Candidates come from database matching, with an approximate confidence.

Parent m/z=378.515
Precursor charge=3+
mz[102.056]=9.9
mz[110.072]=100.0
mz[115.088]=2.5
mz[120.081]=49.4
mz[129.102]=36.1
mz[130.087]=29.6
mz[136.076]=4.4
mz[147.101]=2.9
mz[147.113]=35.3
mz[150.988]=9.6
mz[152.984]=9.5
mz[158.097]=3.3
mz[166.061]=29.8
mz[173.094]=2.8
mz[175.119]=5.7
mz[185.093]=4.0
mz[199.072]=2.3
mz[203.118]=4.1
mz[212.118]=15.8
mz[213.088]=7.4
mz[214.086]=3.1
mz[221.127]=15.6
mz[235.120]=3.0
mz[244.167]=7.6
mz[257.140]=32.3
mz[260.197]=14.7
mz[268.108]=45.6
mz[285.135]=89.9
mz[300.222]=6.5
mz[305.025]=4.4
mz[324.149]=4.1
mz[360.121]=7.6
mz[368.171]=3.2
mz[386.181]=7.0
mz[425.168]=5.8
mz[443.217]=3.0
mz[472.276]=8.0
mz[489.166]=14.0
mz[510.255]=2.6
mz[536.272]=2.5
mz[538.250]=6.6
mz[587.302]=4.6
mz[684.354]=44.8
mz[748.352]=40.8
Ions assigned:
147.113 y1
260.197 y2
536.272 y4
748.352 y6
386.181 b3
129.102 y1-H2O
130.087 y1-NH3
472.276 y4-CH4SO
587.302 y5-CH4SO
684.354 y6-CH4SO
368.171 b3-H2O
221.127 a2
185.093 internal-PD-CO
213.088 internal-PD
235.120 internal-HP
257.140 internal-FH-CO
285.135 internal-FH
360.121 internal-PDM[+15.9949]
489.166 internal-PDM[+15.9949]E
102.056 imm. E
110.072 imm. H
120.081 imm. F
Best match: TFHPDM[+15.9949]EIK - high, 99%
Modifications: oxidation on M6
Elemental formula: C50H76N12O16S
Share of listed intensity explained: 75%
Bonds covered: 4 of 8
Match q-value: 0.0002
Taxon: Bacillus subtilis
Precursor neutral mass: 1132.523 Da

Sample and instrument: This one is from Bacillus subtilis subsp. subtilis str. 168. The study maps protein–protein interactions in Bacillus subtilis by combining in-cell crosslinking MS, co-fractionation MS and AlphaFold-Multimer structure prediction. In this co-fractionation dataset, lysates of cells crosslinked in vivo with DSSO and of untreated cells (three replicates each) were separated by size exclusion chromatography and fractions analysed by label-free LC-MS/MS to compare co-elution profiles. Sample conditions: strain: 168. Proteolysis: trypsin. Note that the instrument was Q Exactive.